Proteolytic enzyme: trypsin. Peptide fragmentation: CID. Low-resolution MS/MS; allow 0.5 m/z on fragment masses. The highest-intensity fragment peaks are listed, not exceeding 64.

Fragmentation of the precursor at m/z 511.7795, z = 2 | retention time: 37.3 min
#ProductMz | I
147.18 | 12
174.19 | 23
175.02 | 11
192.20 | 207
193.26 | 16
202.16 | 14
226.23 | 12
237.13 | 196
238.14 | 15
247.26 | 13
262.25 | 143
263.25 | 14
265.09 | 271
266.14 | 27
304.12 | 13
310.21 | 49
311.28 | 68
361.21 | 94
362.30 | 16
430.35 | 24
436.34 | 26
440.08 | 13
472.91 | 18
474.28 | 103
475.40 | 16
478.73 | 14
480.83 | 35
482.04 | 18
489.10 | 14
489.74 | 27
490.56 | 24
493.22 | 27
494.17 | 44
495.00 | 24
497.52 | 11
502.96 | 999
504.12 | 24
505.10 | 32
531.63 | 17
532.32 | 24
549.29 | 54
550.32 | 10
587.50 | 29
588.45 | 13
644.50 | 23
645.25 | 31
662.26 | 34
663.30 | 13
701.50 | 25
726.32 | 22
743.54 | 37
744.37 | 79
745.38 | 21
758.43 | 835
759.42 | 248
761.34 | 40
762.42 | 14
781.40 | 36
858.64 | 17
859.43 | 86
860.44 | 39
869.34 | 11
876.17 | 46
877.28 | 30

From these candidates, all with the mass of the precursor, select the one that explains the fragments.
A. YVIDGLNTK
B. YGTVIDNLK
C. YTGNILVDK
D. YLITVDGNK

C
b and y ions matched: 9 for A, 6 for B, 16 for C and 6 for D.

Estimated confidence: firm, 99%
Assignments: 237.13: a(2), 262.25: y(2), 265.09: b(2), 361.21: y(3), 362.30: y(3)+i, 430.35: y(8)²⁺, 474.28: y(4), 475.40: y(4)+i, 502.96: precursor-H2O²⁺, 532.32: b(5)-NH3, 549.29: b(5), 550.32: b(5)+i, 587.50: y(5), 588.45: y(5)+i, 645.25: b(6)-NH3, 662.26: b(6), 663.30: b(6)+i, 701.50: y(6), 744.37: b(7)-NH3, 745.38: b(7)-NH3+i, 758.43: y(7), 759.42: y(7)+i, 761.34: b(7), 762.42: b(7)+i, 859.43: y(8), 860.44: y(8)+i